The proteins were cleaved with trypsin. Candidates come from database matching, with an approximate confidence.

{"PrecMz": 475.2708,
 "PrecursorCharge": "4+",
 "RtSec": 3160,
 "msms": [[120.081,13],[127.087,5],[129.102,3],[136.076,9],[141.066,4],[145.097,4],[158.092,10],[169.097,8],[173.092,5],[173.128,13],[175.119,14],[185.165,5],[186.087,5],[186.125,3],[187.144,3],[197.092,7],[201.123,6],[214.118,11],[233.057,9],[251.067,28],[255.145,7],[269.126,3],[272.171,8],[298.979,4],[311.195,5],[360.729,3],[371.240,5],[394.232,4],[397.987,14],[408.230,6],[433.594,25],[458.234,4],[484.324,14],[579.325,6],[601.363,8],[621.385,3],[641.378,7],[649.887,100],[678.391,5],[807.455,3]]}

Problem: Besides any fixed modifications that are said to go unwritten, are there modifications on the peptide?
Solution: No.

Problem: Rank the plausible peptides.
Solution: VNATVDPPRVEVHLVPR - firm

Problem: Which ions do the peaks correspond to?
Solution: internal AT-CO = 145.097; y1-NH3 = 158.092; internal AT = 173.092; internal TV-CO = 173.128; y1 = 175.119; internal NA = 186.087; y3++ = 186.125; b2-NH3 = 197.092; internal TV = 201.123; b2 = 214.118; y2-NH3 = 255.145; y2 = 272.171; y5++ = 311.195; y6++ = 360.729; y3 = 371.240; y11+++ = 433.594; y4 = 484.324; internal PPRVE = 579.325; y10++ = 601.363; y5 = 621.385; y11-NH3++ = 641.378; y11++ = 649.887; internal PPRVEV = 678.391; y14++ = 807.455

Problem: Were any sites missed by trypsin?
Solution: The missed-cleavage count is 1, with no cut after R9.